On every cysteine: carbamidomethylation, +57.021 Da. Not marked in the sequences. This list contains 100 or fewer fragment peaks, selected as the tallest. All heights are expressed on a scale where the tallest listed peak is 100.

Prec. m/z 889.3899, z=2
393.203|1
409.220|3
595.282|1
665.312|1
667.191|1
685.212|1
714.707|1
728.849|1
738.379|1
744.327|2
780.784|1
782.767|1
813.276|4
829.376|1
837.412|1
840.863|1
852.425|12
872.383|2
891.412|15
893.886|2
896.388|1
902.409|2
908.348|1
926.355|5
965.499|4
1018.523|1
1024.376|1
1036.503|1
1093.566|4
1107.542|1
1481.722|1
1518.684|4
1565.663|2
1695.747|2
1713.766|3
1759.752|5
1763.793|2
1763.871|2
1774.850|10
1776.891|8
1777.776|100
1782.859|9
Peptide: DGSYDM(ox)QIDNK(hib)SFR
Confidence: 0.40
Close rivals: none in contention
Measured neutral mass: 1776.765 Da
Fragment ions:
1777.776 prec
852.425 y6
926.355 b8
965.499 y7
813.276 b7
1518.684 y11
1093.566 y8
409.220 y3
685.212 b6
908.348 b8-H2O
667.191 b6-H2O

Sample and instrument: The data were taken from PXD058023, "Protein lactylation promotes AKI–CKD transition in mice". Sample organism: Mus musculus. Conditions of this sample: material: kidney. The digestion used trypsin. Acquisition instrument: timsTOF Pro. Fragments with a clear isotope pattern were recalculated as singly charged ions.